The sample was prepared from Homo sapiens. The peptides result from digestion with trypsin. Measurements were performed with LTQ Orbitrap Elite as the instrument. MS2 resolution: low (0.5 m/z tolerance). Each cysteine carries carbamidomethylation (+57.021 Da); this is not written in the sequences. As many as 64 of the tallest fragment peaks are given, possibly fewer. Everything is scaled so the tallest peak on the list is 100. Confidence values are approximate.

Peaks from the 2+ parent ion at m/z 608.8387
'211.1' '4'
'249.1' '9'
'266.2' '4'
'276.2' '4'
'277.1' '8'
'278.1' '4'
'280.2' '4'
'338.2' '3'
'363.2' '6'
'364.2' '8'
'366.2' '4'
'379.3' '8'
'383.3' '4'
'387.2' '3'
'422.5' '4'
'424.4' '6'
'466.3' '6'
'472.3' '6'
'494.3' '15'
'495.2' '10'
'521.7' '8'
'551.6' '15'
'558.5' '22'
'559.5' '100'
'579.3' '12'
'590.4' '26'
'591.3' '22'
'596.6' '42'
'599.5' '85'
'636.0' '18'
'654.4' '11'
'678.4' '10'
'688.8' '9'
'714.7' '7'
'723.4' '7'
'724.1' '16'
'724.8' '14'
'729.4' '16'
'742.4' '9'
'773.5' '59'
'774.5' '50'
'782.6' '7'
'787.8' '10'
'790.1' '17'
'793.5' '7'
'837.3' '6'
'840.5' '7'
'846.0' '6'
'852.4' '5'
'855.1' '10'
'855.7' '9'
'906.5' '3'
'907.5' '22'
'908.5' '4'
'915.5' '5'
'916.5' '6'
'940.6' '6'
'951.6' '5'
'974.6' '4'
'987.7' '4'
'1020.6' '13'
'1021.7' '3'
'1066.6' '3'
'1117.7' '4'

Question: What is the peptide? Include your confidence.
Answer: VPINDVLAEDK[Label:2H(4)]
Assignment confidence: 99%
Close rivals: none found

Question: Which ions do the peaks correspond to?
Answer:
y10++ 559.5
p-H2O++ 599.5
y8 907.5
y9 1020.6
y5 579.3
y6 678.4
y2-NH3 249.1
y7 793.5
a7 723.4
b4 424.4
y4 466.3
b9 951.6
y8 isotope 908.5
y2 266.2
y10 1117.7
y9 isotope 1021.7
b10 1066.6

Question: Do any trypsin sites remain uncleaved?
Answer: None present.

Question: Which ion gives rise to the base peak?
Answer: The signal at m/z 559.5 is annotated y10++: the last 10 residues (PINDVLAEDK), charge 2+.

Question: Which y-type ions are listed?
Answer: y2, y4, y5, y6, y7, y8, y9 and y10.